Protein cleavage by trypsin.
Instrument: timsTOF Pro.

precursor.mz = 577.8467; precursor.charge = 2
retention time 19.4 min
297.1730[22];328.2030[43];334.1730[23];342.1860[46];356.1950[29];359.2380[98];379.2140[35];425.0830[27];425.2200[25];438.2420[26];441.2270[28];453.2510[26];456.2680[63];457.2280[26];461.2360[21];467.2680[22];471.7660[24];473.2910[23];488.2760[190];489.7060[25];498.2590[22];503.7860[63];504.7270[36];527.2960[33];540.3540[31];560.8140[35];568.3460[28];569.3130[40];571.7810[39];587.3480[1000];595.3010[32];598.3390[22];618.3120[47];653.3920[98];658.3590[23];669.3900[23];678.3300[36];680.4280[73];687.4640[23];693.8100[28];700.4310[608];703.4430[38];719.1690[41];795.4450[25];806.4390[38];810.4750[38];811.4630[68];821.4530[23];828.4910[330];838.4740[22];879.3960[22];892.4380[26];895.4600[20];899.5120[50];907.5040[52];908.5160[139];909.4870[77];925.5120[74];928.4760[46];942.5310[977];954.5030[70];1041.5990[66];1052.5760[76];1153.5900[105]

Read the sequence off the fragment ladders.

The precursor m/z of 577.8467 at charge 2+ translates to a neutral mass of 1153.679 Da.

For the y series, read from the C-terminus and start from water plus a proton (19.018):
y ion 359.2380: +340.2202 = a gap that this step does not resolve
y ion 488.2760: +129.0380 = E
y ion 587.3480: +99.0720 = V
y ion 700.4310: +113.0830 = L/I
y ion 828.4910: +128.0600 = Q
y ion 942.5310: +114.0400 = N
y ion 1041.5990: +99.0680 = V
Gap between the last y ion and the whole peptide (MH+): 113.09 = L/I

From these steps alone: LVNQLVE[gap 340.2202]. L is written for L/I.

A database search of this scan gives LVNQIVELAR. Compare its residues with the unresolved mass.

340.2202 Da is LAR, whose residues add up to 340.222.
Whole peptide: calculated 1153.682 Da, measured 1153.679.

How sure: 99%
Marked peaks:
359.2380 → y3
488.2760 → y4
587.3480 → y5
700.4310 → y6
828.4910 → y7
942.5310 → y8
471.7660 → y8(2+)
1041.5990 → y9
568.3460 → b5
810.4750 → y7-18
811.4630 → y7-17
925.5120 → y8-17